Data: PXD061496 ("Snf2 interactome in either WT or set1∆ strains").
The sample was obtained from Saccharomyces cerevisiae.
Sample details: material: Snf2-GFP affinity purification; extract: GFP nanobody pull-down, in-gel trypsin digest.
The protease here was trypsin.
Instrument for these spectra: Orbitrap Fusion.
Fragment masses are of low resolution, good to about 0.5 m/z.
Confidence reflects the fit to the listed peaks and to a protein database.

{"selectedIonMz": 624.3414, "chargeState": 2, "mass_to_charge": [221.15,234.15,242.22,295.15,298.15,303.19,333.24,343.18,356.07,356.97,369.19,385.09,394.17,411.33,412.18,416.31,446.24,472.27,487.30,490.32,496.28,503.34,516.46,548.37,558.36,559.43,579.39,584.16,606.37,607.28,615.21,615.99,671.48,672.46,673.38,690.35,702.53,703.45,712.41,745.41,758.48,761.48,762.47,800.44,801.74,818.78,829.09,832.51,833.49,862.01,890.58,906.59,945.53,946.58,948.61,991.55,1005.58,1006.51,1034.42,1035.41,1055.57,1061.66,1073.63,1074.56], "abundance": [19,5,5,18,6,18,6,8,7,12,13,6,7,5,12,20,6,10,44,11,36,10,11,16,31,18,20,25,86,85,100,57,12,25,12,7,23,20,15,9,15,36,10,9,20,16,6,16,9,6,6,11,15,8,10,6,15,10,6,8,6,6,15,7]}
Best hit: [Carbamidomethyl]-AIDFLQSLQR
Confidence in the match: 0.50
Precursor neutral mass: 1246.668 Da
Labelled peaks: 615.21 is precursor-H2O++, 416.31 is y3+, 303.19 is y2+, 832.51 is b7+, 1073.63 is b9+, 945.53 is b8+, 503.34 is y4+, 833.49 is b7+ M+1, 745.41 is b6+, 946.58 is b8+ M+1, 1074.56 is b9+ M+1, 446.24 is y7++, 1055.57 is b9-H2O+, 242.22 is b2+